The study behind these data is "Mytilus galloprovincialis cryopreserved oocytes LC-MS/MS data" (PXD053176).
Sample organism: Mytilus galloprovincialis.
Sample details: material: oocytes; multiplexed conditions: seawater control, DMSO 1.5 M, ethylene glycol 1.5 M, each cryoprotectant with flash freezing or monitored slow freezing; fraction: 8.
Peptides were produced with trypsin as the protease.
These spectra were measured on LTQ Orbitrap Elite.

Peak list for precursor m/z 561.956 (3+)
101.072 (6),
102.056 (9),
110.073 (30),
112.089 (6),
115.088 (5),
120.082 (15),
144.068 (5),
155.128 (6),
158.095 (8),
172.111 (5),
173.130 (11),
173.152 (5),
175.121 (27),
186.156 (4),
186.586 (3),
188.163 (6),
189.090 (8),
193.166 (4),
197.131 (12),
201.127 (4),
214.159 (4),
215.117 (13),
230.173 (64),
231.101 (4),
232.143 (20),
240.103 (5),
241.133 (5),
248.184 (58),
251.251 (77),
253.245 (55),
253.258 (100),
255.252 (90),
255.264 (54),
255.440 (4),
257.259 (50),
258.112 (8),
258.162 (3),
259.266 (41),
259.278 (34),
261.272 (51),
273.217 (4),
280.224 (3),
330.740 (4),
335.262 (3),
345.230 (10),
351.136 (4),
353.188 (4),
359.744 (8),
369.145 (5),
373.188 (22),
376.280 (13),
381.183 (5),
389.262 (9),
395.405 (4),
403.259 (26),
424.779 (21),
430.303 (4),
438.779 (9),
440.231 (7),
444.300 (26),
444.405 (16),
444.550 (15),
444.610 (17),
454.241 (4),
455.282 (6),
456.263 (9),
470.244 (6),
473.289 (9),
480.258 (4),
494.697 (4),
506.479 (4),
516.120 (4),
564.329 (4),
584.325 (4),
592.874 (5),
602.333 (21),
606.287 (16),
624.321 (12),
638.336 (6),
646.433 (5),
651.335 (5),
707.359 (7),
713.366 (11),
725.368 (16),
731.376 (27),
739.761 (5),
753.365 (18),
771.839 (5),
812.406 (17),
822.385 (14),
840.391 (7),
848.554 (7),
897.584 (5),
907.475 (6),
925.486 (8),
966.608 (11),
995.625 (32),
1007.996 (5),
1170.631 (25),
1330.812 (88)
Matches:
1) DTRPPGESLEEQIGR (confident)
PTMs: none; Calculated monoisotopic mass: 1682.8224 Da; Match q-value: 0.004
Annotated peaks: 175.121 = y1, 232.143 = y2, 345.230 = y3, 473.289 = y4, 602.333 = y5, 731.376 = y6, 373.188 = b3, 470.244 = b4, 624.321 = b6, 753.365 = b7, 840.391 = b8, 606.287 = b11^2+, 158.095 = y1-NH3, 215.117 = y2-NH3, 455.282 = y4-H2O, 456.263 = y4-NH3, 584.325 = y5-H2O, 713.366 = y6-H2O, 822.385 = b8-H2O, 189.090 = a2, 725.368 = a7, 812.406 = a8, 101.072 = imm Q, 102.056 = imm E, 112.089 = imm R-NH3